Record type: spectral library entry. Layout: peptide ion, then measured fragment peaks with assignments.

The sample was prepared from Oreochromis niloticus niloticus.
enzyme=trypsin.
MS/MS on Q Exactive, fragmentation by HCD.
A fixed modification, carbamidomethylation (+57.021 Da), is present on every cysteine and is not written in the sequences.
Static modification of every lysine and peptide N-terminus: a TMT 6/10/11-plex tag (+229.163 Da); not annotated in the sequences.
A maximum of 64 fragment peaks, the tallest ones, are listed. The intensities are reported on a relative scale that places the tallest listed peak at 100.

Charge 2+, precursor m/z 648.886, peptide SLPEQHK
m/z 110.071 rel 45 ion H immonium
m/z 113.071 rel 2
m/z 136.076 rel 2
m/z 155.126 rel 2
m/z 156.123 rel 8
m/z 157.133 rel 2
m/z 158.092 rel 2
m/z 158.130 rel 5
m/z 158.136 rel 3
m/z 159.134 rel 6
m/z 173.149 rel 10
m/z 175.119 rel 14
m/z 175.156 rel 8
m/z 176.159 rel 10
m/z 186.153 rel 7
m/z 188.160 rel 9
m/z 209.140 rel 2
m/z 221.103 rel 2
m/z 221.160 rel 2
m/z 227.102 rel 5 ion int(PE)
m/z 229.166 rel 3
m/z 230.170 rel 100 ion tag ion
m/z 248.181 rel 85
m/z 262.151 rel 12
m/z 289.208 rel 7 ion a1
m/z 317.202 rel 45 ion b1
m/z 317.219 rel 2
m/z 319.695 rel 2
m/z 355.161 rel 5 ion int(PEQ)
m/z 376.275 rel 46 ion y1
m/z 376.297 rel 2
m/z 400.277 rel 2
m/z 402.291 rel 16 ion a2
m/z 412.277 rel 5 ion b2-H2O
m/z 430.286 rel 30 ion b2
m/z 434.249 rel 8 ion y5 2+
m/z 488.255 rel 3
m/z 490.790 rel 3 ion y6 2+
m/z 513.335 rel 25 ion y2
m/z 561.358 rel 2
m/z 597.343 rel 2
m/z 623.384 rel 2 ion y3-H2O
m/z 624.366 rel 2 ion y3-NH3
m/z 639.885 rel 3 ion prec-H2O 2+
m/z 640.379 rel 6 ion prec-NH3 2+
m/z 641.393 rel 8 ion y3
m/z 656.384 rel 7 ion b4
m/z 710.365 rel 2
m/z 711.364 rel 3
m/z 713.374 rel 2
m/z 756.445 rel 2 ion a5
m/z 770.436 rel 3 ion y4
m/z 784.437 rel 9 ion b5
m/z 867.488 rel 34 ion y5
m/z 894.966 rel 3
m/z 895.472 rel 7
m/z 921.500 rel 7 ion b6
m/z 939.509 rel 3
m/z 980.571 rel 3 ion y6
m/z 1067.603 rel 7
m/z 1138.638 rel 10
m/z 1139.646 rel 14
m/z 1140.642 rel 16
m/z 1142.650 rel 15
Conf.: confident